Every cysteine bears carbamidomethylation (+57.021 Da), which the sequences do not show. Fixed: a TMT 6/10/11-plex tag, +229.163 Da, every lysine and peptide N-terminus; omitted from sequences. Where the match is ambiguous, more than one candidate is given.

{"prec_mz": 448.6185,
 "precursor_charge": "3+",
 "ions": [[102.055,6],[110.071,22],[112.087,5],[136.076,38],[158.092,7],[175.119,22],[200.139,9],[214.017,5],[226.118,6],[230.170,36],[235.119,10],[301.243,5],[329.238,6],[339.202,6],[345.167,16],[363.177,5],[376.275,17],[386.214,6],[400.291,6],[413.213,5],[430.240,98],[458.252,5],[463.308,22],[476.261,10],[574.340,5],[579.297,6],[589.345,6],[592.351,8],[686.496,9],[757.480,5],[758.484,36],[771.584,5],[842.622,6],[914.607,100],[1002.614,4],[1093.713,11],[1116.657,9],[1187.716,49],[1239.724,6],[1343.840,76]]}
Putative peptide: VKLDPTGR
Assignment confidence: high
Modified residues: only the fixed ones
Molecular formula: C54[13C]8H108N14[15N]2O16
Theoretical neutral mass: 1342.8338 Da
Explained intensity: 53%
Bond coverage: 5 of 7
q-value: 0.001
Source protein: Alpha-mannosidase 2C1 (MAN2C1, Q9NTJ4)
Location: 696-703
Neutral mass: 1342.834 Da
Fragment ions:
* 914.607 = b4
* 430.240 = y4
* 1343.840 = p
* 230.170 = intact tag
* 175.119 = y1
* 686.496 = b2
* 158.092 = y1-NH3
* 329.238 = b1
* 400.291 = b3++
* 771.584 = a3
* 413.213 = y4-NH3
* 112.087 = immonium R-NH3
* 301.243 = a1

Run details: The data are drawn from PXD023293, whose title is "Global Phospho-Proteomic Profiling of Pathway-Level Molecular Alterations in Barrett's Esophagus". The sample analysed here came from Homo sapiens. The sample: material: esophageal biopsy; multiplexed: Barrett's esophagus, paired adjacent normal and non-Barrett's control biopsies. For digestion, trypsin was used. Analysis was carried out on Q Exactive HF-X. The software merged each recognised isotope cluster into one peak at charge 1.